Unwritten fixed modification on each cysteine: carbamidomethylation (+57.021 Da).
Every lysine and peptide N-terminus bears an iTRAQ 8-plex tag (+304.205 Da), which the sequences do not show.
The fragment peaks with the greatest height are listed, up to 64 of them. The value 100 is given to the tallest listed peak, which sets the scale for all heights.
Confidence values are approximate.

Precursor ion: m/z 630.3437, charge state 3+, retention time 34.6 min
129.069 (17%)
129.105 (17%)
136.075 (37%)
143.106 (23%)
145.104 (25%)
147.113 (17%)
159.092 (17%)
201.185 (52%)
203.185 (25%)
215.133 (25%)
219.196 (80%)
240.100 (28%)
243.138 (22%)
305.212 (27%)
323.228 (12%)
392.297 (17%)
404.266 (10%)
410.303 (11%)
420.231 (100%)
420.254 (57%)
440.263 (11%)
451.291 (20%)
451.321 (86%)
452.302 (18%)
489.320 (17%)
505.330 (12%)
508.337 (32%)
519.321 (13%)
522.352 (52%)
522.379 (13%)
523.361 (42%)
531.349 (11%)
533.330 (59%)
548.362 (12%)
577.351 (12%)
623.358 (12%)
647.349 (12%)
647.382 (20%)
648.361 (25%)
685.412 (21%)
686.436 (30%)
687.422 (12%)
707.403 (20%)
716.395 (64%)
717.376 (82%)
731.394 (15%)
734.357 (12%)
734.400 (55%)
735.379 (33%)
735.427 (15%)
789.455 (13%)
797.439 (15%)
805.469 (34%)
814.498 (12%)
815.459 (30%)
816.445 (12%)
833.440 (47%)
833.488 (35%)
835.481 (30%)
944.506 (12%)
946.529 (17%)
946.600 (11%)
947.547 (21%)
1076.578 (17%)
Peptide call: DIN(deam)SVLEQYAK
Probability: 85%
Close rivals: something unlisted (15%)
Formula: C70[13C]14H137N19[15N]2O27 | Explained intensity: 27% | Backbone bonds with an ion: 8 of 10
Peak identities:
129.069 (17%) "n/a"
129.105 (17%) "n/a"
136.075 (37%) "imm(Y)"
143.106 (23%) "n/a"
145.104 (25%) "n/a"
147.113 (17%) "n/a"
159.092 (17%) "n/a"
201.185 (52%) "n/a"
203.185 (25%) "n/a"
215.133 (25%) "n/a"
219.196 (80%) "n/a"
240.100 (28%) "n/a"
243.138 (22%) "n/a"
305.212 (27%) "whole tag"
323.228 (12%) "n/a"
392.297 (17%) "n/a"
404.266 (10%) "n/a"
410.303 (11%) "n/a"
420.231 (100%) "n/a"
420.254 (57%) "n/a"
440.263 (11%) "n/a"
451.291 (20%) "n/a"
451.321 (86%) "y1"
452.302 (18%) "n/a"
489.320 (17%) "n/a"
505.330 (12%) "a2"
508.337 (32%) "n/a"
519.321 (13%) "n/a"
522.352 (52%) "y2"
522.379 (13%) "n/a"
523.361 (42%) "n/a"
531.349 (11%) "n/a"
533.330 (59%) "b2"
548.362 (12%) "n/a"
577.351 (12%) "n/a"
623.358 (12%) "n/a"
647.349 (12%) "n/a"
647.382 (20%) "n/a"
648.361 (25%) "b3"
685.412 (21%) "y3"
686.436 (30%) "n/a"
687.422 (12%) "n/a"
707.403 (20%) "n/a"
716.395 (64%) "n/a"
717.376 (82%) "b4-18"
731.394 (15%) "n/a"
734.357 (12%) "n/a"
734.400 (55%) "n/a"
735.379 (33%) "b4"
735.427 (15%) "n/a"
789.455 (13%) "n/a"
797.439 (15%) "n/a"
805.469 (34%) "n/a"
814.498 (12%) "n/a"
815.459 (30%) "n/a"
816.445 (12%) "b5-18"
833.440 (47%) "n/a"
833.488 (35%) "n/a"
835.481 (30%) "n/a"
944.506 (12%) "n/a"
946.529 (17%) "n/a"
946.600 (11%) "n/a"
947.547 (21%) "b6"
1076.578 (17%) "b7"

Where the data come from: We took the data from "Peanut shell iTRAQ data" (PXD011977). organism=Arachis hypogaea. Recorded for this sample: run type: fraction series; material: shell; extract: high-pH reversed-phase peptide fraction; itraq channels: mixed treatment conditions. The proteins underwent trypsin digestion. For these measurements the instrument was TripleTOF 5600.